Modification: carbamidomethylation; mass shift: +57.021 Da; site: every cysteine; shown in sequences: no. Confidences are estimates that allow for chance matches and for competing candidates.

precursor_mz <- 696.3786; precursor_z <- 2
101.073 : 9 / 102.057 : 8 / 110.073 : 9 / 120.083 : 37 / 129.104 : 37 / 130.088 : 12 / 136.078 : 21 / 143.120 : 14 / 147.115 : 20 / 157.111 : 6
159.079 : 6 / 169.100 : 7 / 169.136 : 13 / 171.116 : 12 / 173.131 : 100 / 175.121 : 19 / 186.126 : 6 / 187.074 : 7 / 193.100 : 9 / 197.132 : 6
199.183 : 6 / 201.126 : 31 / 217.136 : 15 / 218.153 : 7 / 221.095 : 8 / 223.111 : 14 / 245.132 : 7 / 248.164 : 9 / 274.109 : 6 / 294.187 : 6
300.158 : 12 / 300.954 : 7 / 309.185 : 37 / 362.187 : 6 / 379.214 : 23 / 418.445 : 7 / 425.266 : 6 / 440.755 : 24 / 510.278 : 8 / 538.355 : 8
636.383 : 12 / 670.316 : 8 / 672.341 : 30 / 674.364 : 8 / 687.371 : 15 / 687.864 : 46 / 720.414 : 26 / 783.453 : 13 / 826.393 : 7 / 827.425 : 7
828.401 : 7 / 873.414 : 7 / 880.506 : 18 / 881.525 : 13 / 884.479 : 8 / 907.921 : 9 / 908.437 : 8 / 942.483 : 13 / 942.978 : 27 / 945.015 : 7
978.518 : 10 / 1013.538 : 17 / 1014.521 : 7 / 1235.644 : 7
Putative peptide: RGETLDLVEFGR (prob. 90%)
Mods: none | Calculated monoisotopic mass: 1390.7205 Da | Precursor mass error: +15.9 ppm | Explained intensity: 26% | Backbone bonds with an ion: 4 of 11 | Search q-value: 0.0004 | Protein: Ribosomal RNA small subunit methyltransferase A (rsmA, A0A2R8A3H1) | Organism: Carnobacterium divergens | Observed mass: 1390.743 Da
Annotated peaks:
101.073 : 9 "unknown" / 102.057 : 8 "Imm-E" / 110.073 : 9 "unknown" / 120.083 : 37 "Imm-F" / 129.104 : 37 "unknown" / 130.088 : 12 "unknown" / 136.078 : 21 "unknown" / 143.120 : 14 "unknown" / 147.115 : 20 "unknown" / 157.111 : 6 "y_1-H2O"
159.079 : 6 "unknown" / 169.100 : 7 "unknown" / 169.136 : 13 "unknown" / 171.116 : 12 "unknown" / 173.131 : 100 "unknown" / 175.121 : 19 "y_1" / 186.126 : 6 "unknown" / 187.074 : 7 "unknown" / 193.100 : 9 "unknown" / 197.132 : 6 "unknown"
199.183 : 6 "unknown" / 201.126 : 31 "unknown" / 217.136 : 15 "unknown" / 218.153 : 7 "unknown" / 221.095 : 8 "unknown" / 223.111 : 14 "unknown" / 245.132 : 7 "unknown" / 248.164 : 9 "unknown" / 274.109 : 6 "unknown" / 294.187 : 6 "unknown"
300.158 : 12 "unknown" / 300.954 : 7 "unknown" / 309.185 : 37 "unknown" / 362.187 : 6 "y_3-NH3" / 379.214 : 23 "y_3" / 418.445 : 7 "unknown" / 425.266 : 6 "unknown" / 440.755 : 24 "unknown" / 510.278 : 8 "unknown" / 538.355 : 8 "unknown"
636.383 : 12 "unknown" / 670.316 : 8 "unknown" / 672.341 : 30 "b_6" / 674.364 : 8 "unknown" / 687.371 : 15 "p-H2O^2" / 687.864 : 46 "p-NH3^2" / 720.414 : 26 "y_6" / 783.453 : 13 "unknown" / 826.393 : 7 "unknown" / 827.425 : 7 "unknown"
828.401 : 7 "unknown" / 873.414 : 7 "unknown" / 880.506 : 18 "unknown" / 881.525 : 13 "unknown" / 884.479 : 8 "unknown" / 907.921 : 9 "unknown" / 908.437 : 8 "unknown" / 942.483 : 13 "unknown" / 942.978 : 27 "unknown" / 945.015 : 7 "unknown"
978.518 : 10 "unknown" / 1013.538 : 17 "b_9" / 1014.521 : 7 "unknown" / 1235.644 : 7 "y_11"

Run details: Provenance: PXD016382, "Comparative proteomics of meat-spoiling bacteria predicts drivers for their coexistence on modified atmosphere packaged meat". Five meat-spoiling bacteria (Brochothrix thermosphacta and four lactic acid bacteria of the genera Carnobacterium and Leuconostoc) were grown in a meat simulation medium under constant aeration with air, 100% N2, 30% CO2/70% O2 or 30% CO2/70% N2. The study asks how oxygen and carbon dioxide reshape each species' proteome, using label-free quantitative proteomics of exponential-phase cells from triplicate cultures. The sample: material: bacterial cells; medium: meat simulation medium; time: exponential growth phase. Proteolysis was carried out with trypsin. MS/MS on Q Exactive HF-X, fragmentation by HCD.